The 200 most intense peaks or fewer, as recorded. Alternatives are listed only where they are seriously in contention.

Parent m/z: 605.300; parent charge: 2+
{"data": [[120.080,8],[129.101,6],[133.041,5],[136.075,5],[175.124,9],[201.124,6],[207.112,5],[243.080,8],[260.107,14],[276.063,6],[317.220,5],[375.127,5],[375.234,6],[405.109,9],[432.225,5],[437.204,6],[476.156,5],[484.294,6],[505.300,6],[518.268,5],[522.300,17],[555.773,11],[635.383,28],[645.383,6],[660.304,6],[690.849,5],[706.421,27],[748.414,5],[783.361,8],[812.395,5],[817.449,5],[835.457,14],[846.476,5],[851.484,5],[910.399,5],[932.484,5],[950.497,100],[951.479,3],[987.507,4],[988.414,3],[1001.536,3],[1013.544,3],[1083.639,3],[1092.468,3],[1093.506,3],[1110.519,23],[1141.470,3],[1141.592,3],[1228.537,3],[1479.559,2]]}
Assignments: y3 +SLR 375.234; y4 +F 522.300; y5 +L 635.383; y6 +A 706.421; y7 +E 835.457; y8 +D 950.497; y9 +C(+57.02) 1110.519; y9(2+) 555.773; b2 +VC(+57.02) 260.107; b3 +D 375.127; y7-H2O 817.449; y8-H2O 932.484; y9-NH3 1093.506; SL internal 201.124; C(+57.02)D internal 276.063; imm F 120.080; imm C(cam) 133.041
Peptide call: VC(+57.02)DEALFSLR
Est. probability: 99%
Competing matches: n/a
PTMs: carbamidomethylation on C2 | Calculated mass: 1208.5860 Da | Matched intensity: 64% | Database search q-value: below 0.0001 | Precursor neutral mass: 1208.585 Da | Stretches of unproven order: S8-R10

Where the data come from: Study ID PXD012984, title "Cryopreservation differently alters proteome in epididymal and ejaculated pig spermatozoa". The sample was sourced from Sus scrofa domesticus. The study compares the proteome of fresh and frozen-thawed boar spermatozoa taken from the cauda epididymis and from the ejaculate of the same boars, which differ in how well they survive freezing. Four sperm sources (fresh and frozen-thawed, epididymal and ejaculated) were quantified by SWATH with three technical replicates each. Experimental condition: material: spermatozoa. Digestion was done with trypsin. The spectra were recorded on TripleTOF 5600.